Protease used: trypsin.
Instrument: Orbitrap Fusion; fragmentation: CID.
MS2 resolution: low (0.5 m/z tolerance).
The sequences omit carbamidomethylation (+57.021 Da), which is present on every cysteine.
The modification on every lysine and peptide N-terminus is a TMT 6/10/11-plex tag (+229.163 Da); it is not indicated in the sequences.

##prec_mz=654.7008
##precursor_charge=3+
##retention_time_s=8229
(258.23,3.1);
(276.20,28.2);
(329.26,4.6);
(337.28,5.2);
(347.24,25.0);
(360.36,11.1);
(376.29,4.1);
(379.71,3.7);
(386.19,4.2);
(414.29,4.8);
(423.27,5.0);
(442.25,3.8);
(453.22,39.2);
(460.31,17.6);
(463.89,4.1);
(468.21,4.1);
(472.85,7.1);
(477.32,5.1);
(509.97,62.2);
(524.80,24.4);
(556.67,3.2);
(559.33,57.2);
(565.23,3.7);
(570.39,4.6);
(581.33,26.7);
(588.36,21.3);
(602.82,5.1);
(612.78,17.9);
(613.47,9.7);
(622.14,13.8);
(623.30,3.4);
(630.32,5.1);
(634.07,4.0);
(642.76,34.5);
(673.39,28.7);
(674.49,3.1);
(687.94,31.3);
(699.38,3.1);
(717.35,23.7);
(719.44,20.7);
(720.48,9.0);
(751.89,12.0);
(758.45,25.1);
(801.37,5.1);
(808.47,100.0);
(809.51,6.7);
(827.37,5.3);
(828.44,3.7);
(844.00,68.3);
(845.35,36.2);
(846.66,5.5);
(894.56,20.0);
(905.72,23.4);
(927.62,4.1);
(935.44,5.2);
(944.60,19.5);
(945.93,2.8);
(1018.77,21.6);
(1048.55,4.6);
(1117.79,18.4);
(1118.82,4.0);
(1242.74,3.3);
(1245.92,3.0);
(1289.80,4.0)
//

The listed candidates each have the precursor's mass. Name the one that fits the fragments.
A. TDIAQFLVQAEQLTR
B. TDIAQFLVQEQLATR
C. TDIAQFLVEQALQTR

TDIAQFLVQEQLATR, choice B. In terms of matched b and y ions, the counts are 14 for A, 17 for B and 13 for C.

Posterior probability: 0.99
Peaks accounted for: 258.23 = y2-H2O, 276.20 = y2, 329.26 = y3-H2O, 347.24 = y3, 414.29 = y7-H2O^2+, 423.27 = y7^2+, 442.25 = y4-H2O, 453.22 = b6^2+, 460.31 = y4, 463.89 = y8-H2O^2+, 472.85 = y8^2+, 509.97 = b7^2+, 559.33 = b3 or b8^2+, 570.39 = y5-H2O, 588.36 = y5, 602.82 = y10^2+, 630.32 = b4, 687.94 = b10^2+, 699.38 = y6-H2O, 717.35 = y6, 751.89 = b11^2+, 758.45 = b5, 808.47 = b12^2+, 844.00 = b13^2+, 845.35 = y7, 894.56 = b14^2+, 944.60 = y8, 1117.79 = b8, 1118.82 = b8 13C